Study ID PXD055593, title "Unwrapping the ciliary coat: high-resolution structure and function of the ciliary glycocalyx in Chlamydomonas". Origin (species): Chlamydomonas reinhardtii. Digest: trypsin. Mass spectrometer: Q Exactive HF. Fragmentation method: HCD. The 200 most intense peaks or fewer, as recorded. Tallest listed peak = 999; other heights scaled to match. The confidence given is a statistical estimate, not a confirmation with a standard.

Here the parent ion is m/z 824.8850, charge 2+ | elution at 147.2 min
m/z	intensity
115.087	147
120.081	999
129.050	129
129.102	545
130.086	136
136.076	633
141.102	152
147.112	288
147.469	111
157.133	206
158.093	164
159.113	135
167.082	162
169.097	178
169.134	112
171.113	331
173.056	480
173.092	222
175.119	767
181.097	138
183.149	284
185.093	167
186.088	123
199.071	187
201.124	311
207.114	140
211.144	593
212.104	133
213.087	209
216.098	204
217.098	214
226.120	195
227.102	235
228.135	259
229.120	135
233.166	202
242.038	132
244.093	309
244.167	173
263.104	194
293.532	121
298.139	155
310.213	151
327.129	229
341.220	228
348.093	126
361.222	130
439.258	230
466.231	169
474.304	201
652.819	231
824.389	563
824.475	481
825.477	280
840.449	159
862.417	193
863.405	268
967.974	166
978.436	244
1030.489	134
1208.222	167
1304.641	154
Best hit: DGATPTKDNC[Carbamidomethyl]DSVIR
Certainty: 99%
Theoretical neutral mass: 1647.7522 Da; Explained intensity: 20%; Backbone bonds with an ion: 7 of 14; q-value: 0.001; Termini: one end was not made by the enzyme; Stretches of unproven order: D1-G2, P5-K7, N9-D11, S12-I14
What each peak is: 158.093 = y1-NH3+; 173.056 = b2+; 175.119 = y1+; 216.098 = a3+; 244.093 = b3+; 327.129 = b4-H2O+; 474.304 = y4+; 652.819 = y11++; 863.405 = y7+; 978.436 = y8+